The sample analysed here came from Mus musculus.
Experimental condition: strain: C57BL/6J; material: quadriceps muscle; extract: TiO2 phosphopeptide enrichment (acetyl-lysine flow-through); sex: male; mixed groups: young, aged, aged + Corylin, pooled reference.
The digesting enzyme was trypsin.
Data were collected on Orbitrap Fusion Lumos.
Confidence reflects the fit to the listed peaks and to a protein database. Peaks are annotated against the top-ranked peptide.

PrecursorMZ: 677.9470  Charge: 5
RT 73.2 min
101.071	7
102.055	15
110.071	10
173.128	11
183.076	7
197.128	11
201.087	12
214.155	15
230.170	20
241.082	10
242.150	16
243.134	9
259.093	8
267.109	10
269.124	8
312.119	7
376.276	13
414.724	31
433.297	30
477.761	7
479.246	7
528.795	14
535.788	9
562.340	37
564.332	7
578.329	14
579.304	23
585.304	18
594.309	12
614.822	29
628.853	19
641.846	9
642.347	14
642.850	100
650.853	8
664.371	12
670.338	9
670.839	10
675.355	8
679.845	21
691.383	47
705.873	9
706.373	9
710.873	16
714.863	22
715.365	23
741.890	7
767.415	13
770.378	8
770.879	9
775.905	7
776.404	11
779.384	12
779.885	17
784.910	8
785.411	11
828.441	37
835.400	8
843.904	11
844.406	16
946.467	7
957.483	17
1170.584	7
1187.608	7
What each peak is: 101.071 is a1, 102.055 is imm(E), 110.071 is imm(H), 183.076 is int EA-H2O, 201.087 is int EA, 214.155 is a2, 230.170 is cleaved tag, 241.082 is int EE-H2O, 242.150 is b2, 243.134 is int EL, 259.093 is int EE, 267.109 is int EH, 376.276 is y1, 414.724 is y5++, 433.297 is y2, 477.761 is b6-NH3++, 479.246 is y6++, 535.788 is y7++, 562.340 is y3, 579.304 is y8++, 585.304 is b8-H2O++, 594.309 is b8++, 614.822 is y9++, 641.846 is b9-H2O++, 650.853 is b9++, 670.338 is y10-H2O++, 670.839 is y10-H2O++ 13C, 691.383 is y4, 705.873 is b10-H2O++, 706.373 is b10-NH3++, 714.863 is y11++, 715.365 is y11++ 13C, 741.890 is b11-NH3++, 770.378 is y12-H2O++, 770.879 is y12-H2O++ 13C, 779.384 is y12++, 779.885 is y12++ 13C, 784.910 is b12-H2O++, 785.411 is b12-H2O++ 13C, 828.441 is y5, 843.904 is y13++, 844.406 is y13++ 13C, 957.483 is y6, 1170.584 is b8-NH3, 1187.608 is b8
Rank 1: QIDQEK(tmt)SELQASLEEAEASLEHEEGK(tmt)
Confidence: almost certain, 99%
Modified residues: a TMT 6/10/11-plex tag on K6 and a TMT 6/10/11-plex tag on K26
Precursor error: +1.4 ppm
Explained intensity: 69%
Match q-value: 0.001
Source protein: Myosin-4 (Myh4, Q5SX39)
Species: Mus musculus
Neutral mass: 3384.699 Da
Order taken from the database: Q1-I2, D3-E8, Q10-L13, A16-E17